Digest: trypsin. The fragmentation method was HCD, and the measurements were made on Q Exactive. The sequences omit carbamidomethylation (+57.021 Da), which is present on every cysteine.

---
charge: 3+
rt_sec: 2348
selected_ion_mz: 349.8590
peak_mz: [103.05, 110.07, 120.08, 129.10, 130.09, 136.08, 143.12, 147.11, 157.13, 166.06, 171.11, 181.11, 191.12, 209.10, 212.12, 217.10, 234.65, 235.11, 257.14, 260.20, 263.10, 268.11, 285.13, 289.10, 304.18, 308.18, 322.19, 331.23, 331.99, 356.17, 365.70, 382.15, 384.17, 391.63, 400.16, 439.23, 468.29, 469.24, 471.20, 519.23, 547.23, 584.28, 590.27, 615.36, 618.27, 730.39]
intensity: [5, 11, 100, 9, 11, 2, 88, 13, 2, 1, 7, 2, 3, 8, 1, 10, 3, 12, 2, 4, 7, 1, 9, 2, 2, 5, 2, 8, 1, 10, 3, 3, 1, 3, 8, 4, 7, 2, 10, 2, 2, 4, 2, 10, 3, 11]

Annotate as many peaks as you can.
y1 147.11
y2 260.20
y3 331.23
y4 468.29
y4++ 234.65
y5 615.36
y5++ 308.18
y6 730.39
y6++ 365.70
y7++ 439.23
b2 171.11
y1-H2O 129.10
y1-NH3 130.09
a2 143.12
HA-CO internal 181.11
HA internal 209.10
FD-CO internal 235.11
FH-CO internal 257.14
FD internal 263.10
FH internal 285.13
HAL internal 322.19
FHA internal 356.17
DFH internal 400.16
DFHA internal 471.20
FDFH internal 547.23
immonium H 110.07
immonium F 120.08

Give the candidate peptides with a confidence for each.
GIFDFHALK (confidence 99%)

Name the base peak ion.
At m/z 120.08 the ion is immonium F, which denotes the immonium ion of phenylalanine.